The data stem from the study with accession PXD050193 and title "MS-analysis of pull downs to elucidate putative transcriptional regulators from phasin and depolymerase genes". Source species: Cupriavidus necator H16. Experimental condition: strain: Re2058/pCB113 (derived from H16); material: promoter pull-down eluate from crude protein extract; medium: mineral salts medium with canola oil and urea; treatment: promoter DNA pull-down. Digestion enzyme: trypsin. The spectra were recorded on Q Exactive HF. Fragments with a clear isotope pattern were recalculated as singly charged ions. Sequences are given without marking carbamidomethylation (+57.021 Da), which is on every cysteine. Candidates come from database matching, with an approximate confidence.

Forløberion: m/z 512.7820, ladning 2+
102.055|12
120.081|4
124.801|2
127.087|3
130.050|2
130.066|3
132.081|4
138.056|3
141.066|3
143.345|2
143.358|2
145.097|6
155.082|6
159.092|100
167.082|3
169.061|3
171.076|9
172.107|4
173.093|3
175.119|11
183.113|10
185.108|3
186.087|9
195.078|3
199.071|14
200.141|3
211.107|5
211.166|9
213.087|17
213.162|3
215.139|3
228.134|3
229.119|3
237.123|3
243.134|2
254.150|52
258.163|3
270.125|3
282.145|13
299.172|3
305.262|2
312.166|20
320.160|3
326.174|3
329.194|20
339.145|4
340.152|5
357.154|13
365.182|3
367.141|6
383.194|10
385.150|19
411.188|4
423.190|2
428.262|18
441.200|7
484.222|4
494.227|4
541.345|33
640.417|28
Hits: {"[Delta:H(2)C(2)]-DGWVLVPGR": 0.80}
Precursor neutral mass: 1023.549 Da
Explained peaks: immonium W at 159.09; internal VPG at 254.15; y5 at 541.35; y6 at 640.42; y3-NH3 at 312.17; y3 at 329.19; b3 at 385.15; y4 at 428.26; b2 at 199.07; a3 at 357.15; y1 at 175.12; a2 at 171.08; b3-H2O at 367.14; internal PG at 155.08; b4 at 484.22; internal PG-CO at 127.09; internal VL at 213.16